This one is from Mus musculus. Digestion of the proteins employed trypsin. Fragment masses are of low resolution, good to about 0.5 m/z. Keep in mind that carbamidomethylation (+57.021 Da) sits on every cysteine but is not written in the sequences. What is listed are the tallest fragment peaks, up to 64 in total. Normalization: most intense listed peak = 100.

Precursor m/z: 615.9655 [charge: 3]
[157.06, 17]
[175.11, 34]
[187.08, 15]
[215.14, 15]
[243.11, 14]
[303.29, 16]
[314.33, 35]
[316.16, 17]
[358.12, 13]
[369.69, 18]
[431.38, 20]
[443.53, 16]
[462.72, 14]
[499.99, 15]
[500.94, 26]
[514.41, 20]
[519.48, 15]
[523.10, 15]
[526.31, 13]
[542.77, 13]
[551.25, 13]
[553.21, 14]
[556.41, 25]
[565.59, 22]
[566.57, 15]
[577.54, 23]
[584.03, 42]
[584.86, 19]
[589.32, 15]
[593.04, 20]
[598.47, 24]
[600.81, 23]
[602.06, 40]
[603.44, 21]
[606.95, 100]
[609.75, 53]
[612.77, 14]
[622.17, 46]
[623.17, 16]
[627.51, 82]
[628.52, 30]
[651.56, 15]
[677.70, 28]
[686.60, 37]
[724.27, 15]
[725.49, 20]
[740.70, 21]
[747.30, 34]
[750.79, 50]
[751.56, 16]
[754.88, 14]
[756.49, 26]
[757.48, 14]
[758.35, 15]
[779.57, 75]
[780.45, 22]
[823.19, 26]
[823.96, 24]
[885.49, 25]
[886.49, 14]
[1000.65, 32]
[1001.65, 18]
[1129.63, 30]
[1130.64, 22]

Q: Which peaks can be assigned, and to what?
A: 175.11 (y1 +R), 303.29 (y2 +K), 431.38 (y3 +K), 627.51 (y5 +PV), 314.33 (y5++), 756.49 (y6 +E), 885.49 (y7 +E), 443.53 (y7++), 1000.65 (y8 +D), 500.94 (y8++), 1129.63 (y9 +E), 565.59 (y9++), 622.17 (y10++ +L), 686.60 (y11++ +E), 750.79 (y12++ +E), 779.57 (y13++ +G), 823.19 (y14++ +S), 628.52 (y5 isotope), 757.48 (y6 isotope), 886.49 (y7 isotope), 1001.65 (y8 isotope), 1130.64 (y9 isotope)

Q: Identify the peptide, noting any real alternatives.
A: GGSSGEELEDEEPVKKR, high, 99%

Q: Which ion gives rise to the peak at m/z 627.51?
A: The annotation at m/z 627.51 is y5, which stands for the last 5 residues (PVKKR), charge 1+.

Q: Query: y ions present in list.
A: y1, y2, y3, y5, y6, y7, y8, y9, y10, y11, y12, y13 and y14.